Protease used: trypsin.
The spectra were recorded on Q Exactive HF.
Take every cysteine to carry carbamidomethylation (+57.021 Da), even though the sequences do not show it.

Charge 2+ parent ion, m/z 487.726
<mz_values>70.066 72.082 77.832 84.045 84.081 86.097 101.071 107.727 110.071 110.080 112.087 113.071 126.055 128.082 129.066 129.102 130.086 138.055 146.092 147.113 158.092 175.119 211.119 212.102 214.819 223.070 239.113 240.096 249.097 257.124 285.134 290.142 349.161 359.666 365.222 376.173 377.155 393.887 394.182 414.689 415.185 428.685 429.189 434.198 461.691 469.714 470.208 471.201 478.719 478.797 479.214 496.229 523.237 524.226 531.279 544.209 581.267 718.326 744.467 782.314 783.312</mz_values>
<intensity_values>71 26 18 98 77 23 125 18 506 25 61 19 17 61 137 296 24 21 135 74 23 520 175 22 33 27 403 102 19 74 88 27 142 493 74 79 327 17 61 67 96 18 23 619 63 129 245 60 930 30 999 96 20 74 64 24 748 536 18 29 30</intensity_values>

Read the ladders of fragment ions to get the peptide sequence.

Precursor (2+) at m/z 487.726: neutral mass 973.437 Da.

y series read C-terminus first; origin at water plus a proton (19.018):
y1 175.119: +156.101 = R
y2 290.142: +115.023 = D
y4 434.198: +144.056 = a gap (could be G + S, in either order)
y5 581.267: +147.069 = F
y6 718.326: +137.059 = H
Step from the last y ion to MH+: 256.12 = maybe Q + Q

b series, N-terminal end first, starting from the mass of a proton (1.007):
b2 257.124: +256.117 = maybe Q + Q
b3 394.182: +137.058 = H

From these steps alone: [gap 256.117]HF[gap 144.056]DR.

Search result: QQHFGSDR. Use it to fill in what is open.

QQ accounts for the 256.117 gap (calc. 256.117).
GS accounts for the 144.056 gap (calc. 144.053).
The peptide's calculated mass is 973.437 Da.

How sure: 99%
Identified fragments:
  84.045 Imm-Q-17
  101.071 a1
  110.071 Imm-H
  112.087 Imm-R-17
  158.092 y1-17
  175.119 y1
  239.113 b2-18
  240.096 b2-17
  257.124 b2
  285.134 int(HF)
  290.142 y2
  359.666 y6^2
  376.173 b3-18
  377.155 b3-17
  394.182 b3
  414.689 y7-18^2
  415.185 y7-17^2
  429.189 int(HFGS)
  434.198 y4
  478.719 parent-18^2
  479.214 parent-17^2
  523.237 b4-18
  524.226 b4-17
  581.267 y5
  718.326 y6
  782.314 b7-18